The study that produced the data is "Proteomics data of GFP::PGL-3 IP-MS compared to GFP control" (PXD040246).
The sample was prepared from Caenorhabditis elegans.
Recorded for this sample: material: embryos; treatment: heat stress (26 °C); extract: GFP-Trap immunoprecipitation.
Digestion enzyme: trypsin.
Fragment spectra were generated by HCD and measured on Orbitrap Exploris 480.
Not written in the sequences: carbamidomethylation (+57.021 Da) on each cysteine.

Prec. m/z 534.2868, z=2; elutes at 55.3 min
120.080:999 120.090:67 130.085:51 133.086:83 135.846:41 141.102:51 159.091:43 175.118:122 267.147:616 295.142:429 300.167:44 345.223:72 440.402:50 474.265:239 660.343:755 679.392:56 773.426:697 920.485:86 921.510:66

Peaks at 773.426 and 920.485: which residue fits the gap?
The difference is 147.059, which corresponds to phenylalanine (F), residue mass 147.068.

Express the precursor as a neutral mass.
Taking the proton mass 1.00728 off the m/z and then multiplying by 2 gives 1066.559 Da.

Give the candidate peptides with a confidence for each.
FFIWEVAR
Est. probability: 99%

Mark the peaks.
175.118 [y1] | 345.223 [y3] | 474.265 [y4] | 660.343 [y5] | 773.426 [y6] | 920.485 [y7] | 295.142 [b2] | 267.147 [a2] | 300.167 [internal IW] | 120.080 [imm. F] | 159.091 [imm. W]

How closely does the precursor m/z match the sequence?
The error is -0.9 ppm, given a calculated m/z of 534.2873.